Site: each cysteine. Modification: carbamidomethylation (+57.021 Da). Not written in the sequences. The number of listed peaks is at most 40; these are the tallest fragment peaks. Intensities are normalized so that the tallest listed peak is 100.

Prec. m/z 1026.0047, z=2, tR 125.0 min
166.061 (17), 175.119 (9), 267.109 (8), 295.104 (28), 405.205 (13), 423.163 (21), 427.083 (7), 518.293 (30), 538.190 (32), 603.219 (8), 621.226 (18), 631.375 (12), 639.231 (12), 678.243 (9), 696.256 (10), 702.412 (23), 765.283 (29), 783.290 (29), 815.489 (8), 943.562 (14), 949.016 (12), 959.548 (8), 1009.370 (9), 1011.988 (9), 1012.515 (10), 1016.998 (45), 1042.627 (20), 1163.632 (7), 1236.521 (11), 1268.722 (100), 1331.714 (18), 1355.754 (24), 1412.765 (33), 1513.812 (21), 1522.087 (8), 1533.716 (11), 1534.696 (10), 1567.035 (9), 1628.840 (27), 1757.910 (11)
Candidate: (fo)-HEQDTGSPEVQIAILTER
Reliability: probable
Could also be: none close
Formula: C86H139N25O33
Bond coverage: 15 of 17
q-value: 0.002
Observed mass: 2049.995 Da
Order not fixed by the main ion series: P8-E9, T16-E17
Identified fragments:
| m/z | ion |
|---|---|
| 1268.722 | y_11 |
| 1016.998 | prec-H2O^2+ |
| 1412.765 | y_13 |
| 538.190 | b_4 |
| 518.293 | y_4 |
| 765.283 | b_7-H2O |
| 783.290 | b_7 |
| 295.104 | b_2 |
| 1628.840 | y_15 |
| 1355.754 | y_12 |
| 702.412 | y_6 |
| 423.163 | b_3 |
| 1513.812 | y_14 |
| 1042.627 | y_9 |
| 621.226 | b_5-H2O |
| 166.061 | b_1 |
| 943.562 | y_8 |
| 405.205 | y_3 |
| 631.375 | y_5 |
| 639.231 | b_5 |
| 1533.716 | b_14 |
| 1236.521 | b_11 |
| 696.256 | b_6 |
| 175.119 | y_1 |
| 1009.370 | b_9 |
| 678.243 | b_6-H2O |
| 267.109 | a_2 |
| 815.489 | y_7 |

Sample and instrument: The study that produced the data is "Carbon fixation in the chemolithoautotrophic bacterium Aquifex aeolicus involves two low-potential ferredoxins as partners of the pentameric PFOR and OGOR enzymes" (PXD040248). The sample derives from Aquifex aeolicus. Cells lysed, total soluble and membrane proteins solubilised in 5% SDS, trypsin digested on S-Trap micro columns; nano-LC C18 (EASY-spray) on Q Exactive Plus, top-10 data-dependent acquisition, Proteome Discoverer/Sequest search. Sample details: strain: VF5; material: cells; medium: SME mineral medium with thiosulfate under H2/CO2; time: late exponential phase; extract: total protein extract (5% SDS), S-Trap digestion. Protease: trypsin. For these spectra the fragmentation method was HCD.